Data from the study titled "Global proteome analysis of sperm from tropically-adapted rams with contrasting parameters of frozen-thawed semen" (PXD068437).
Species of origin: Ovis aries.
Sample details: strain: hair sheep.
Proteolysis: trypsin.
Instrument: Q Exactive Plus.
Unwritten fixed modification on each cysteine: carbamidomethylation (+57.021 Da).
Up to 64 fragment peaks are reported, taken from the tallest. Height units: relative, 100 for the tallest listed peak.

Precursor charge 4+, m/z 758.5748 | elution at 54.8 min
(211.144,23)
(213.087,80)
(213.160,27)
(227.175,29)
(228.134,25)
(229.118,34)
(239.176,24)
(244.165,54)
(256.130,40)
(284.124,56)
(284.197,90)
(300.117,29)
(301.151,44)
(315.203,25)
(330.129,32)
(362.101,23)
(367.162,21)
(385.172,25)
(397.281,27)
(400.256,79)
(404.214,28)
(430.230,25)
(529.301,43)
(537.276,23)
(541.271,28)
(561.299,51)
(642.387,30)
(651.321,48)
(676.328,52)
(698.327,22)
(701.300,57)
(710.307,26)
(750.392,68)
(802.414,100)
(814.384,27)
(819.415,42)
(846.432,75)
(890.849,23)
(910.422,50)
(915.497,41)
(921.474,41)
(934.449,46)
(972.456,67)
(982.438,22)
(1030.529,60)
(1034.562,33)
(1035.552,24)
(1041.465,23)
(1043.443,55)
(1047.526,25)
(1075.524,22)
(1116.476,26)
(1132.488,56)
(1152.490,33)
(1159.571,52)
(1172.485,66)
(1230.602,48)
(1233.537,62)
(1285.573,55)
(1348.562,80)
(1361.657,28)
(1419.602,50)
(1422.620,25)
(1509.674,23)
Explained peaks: y2 (244.165) | b3-NH3 (284.124) | b3 (301.151) | y3 (315.203) | y4 (430.230) | y6 (698.327) | y9 (1043.443) | y19++ (1116.476) | y10 (1172.485) | y11 (1285.573) | y12 (1422.620) | y13 (1509.674)
Match: SNVESPDATEEDFTSHIESEEMHDAPK
Match confidence: 0.90
Elemental formula: C125H187N33O53S
Cleavages seen: 11 of 26
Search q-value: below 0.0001
Measured neutral mass: 3030.270 Da
Probable co-eluting peptide: VAILVDDMADTCGTICHAADK [z=3] - b3 (284.197) | b4 (397.281) | y4 (404.214) | y5 (541.271) | y6 (701.300) | y7 (814.384) | y9 (972.456) | y10 (1132.488) | y11 (1233.537) | y12 (1348.562) | y13 (1419.602)